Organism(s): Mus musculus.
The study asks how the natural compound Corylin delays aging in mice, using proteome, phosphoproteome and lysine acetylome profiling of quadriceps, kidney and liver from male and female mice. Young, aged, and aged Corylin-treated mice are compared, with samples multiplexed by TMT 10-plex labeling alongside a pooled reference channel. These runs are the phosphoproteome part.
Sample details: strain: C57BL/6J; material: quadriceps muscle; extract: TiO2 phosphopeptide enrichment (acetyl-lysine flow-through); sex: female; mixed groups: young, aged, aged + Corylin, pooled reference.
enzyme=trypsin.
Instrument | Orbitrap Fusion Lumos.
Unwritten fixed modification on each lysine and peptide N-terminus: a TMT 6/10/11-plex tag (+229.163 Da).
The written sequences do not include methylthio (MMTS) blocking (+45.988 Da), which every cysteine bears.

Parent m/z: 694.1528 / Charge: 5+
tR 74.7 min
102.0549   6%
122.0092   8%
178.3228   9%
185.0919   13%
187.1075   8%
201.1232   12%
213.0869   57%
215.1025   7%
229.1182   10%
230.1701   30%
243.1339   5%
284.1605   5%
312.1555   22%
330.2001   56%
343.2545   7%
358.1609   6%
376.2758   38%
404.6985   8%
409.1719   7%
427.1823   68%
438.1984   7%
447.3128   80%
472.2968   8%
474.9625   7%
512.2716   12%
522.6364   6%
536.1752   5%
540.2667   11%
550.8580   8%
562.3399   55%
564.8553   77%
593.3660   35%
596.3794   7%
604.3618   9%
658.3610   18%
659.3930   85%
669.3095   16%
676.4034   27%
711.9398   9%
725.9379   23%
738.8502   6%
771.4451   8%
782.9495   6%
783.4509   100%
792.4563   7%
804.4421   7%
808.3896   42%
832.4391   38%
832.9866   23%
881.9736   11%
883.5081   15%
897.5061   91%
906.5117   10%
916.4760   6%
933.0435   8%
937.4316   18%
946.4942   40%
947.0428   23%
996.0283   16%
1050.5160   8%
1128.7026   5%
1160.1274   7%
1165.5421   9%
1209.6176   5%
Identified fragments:
y1	376.2758
y2	447.3128
y3	562.3399
y4	659.3930
y4++	330.2001
y5	808.3896
y5++	404.6985
y6	937.4316
y7	1050.5160
y8	1165.5421
y11++	738.8502
b1	343.2545
b2	472.2968
b4	658.3610
b5	771.4451
b6	1128.7026
b6++	564.8553
b7++	593.3660
b11++	832.4391
b12++	881.9736
b13++	946.4942
b14++	996.0283
b9-H3PO4++	676.4034
b10-H3PO4++	725.9379
b11-H3PO4++	783.4509
b12-H3PO4++	832.9866
b13-H3PO4++	897.5061
b14-H3PO4++	947.0428
b18-H3PO4++	1160.1274
int PD-CO	185.0919
int VD-CO	187.1075
int VE-CO	201.1232
int PD	213.0869
int VD	215.1025
int VE	229.1182
int EL	243.1339
int VPD	312.1555
int DLE	358.1609
int PDVD	427.1823
int PDVDL	540.2667
int PDVDLE	669.3095
immonium E	102.0549
intact tag	230.1701
Proposed peptide: LEGELKGPS[+79.9663]VDVEVPDVDLECPDAK, 99%
Theoretical neutral mass: 3465.7269 Da
Error: +0.2 ppm
Share of listed intensity explained: 88%
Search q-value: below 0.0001
Protein match: AHNAK nucleoprotein (Ahnak, E9Q616)
Species: Mus musculus